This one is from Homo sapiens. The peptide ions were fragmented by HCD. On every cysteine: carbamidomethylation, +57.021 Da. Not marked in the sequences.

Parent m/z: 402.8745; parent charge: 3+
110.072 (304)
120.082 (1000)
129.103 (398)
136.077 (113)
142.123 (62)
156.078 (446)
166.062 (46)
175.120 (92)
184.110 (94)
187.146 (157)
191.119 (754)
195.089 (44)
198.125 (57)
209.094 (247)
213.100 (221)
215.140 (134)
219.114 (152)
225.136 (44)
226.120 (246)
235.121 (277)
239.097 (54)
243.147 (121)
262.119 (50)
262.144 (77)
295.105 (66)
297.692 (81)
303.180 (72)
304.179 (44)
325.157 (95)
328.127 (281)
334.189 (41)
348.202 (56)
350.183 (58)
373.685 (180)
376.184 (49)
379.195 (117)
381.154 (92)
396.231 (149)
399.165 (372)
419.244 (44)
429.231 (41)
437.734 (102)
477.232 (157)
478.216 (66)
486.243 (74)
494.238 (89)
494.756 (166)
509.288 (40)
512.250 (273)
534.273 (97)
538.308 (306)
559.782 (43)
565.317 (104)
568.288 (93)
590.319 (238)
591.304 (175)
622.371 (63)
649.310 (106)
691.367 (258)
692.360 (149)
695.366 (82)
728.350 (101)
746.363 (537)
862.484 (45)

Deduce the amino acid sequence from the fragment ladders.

Charge 3+ and m/z 402.8745 put the neutral mass of the precursor at 1205.602 Da.

Reading the y ions from the C-terminus, with water plus a proton (19.018) as the start:
y1 156.078: +137.060 = H
y2 213.100: +57.022 = G
y3 328.127: +115.027 = a gap consistent with D
y4 399.165: +71.038 = A
y5 512.250: +113.085 = L/I
y6 649.310: +137.060 = H
y7 746.363: +97.053 = P
Taking the last y ion from MH+ leaves 460.25 = a gap, not read here

b series, read from the N-terminus, starting from a proton (1.007):
b2 219.114: +218.107 = tentatively A + F, order unknown
b 695.366: +476.252 = a gap, not read here

b 219.114 plus y 746.363 differs from the neutral mass plus two protons by 242.14 = tentatively E + L/I, or K + N, order unknown

From these steps alone: [218.107 Da][242.14 Da]PHLA[115.027 Da]GH. I and L are not distinguished.

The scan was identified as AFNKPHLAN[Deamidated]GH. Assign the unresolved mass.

218.107 = AF (calculated 218.106)
242.14 = NK (calculated 242.138)
115.027 = N[Deamidated] (calculated 115.027)
Total: 1205.594 Da calculated, 1205.602 Da from the precursor.

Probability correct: 99%
Matched peaks: immonium F 120.082, a2 191.119, y7 746.363, y1 156.078, y4 399.165, immonium H 110.072, y3 328.127, PH internal 235.121, y5 512.250, y2 213.100, y7²⁺ 373.685, y9²⁺ 494.756, b2 219.114, NK internal 243.147, y10³⁺ 379.195, y6 649.310, y8²⁺ 437.734, PHLAN[Deamidated] internal 534.273, y6²⁺ 325.157, y10²⁺ 568.288, y4-H2O 381.154, b6 695.366, y9-NH3²⁺ 486.243, FN internal 262.119, PHLA internal 419.244, y2-H2O 195.089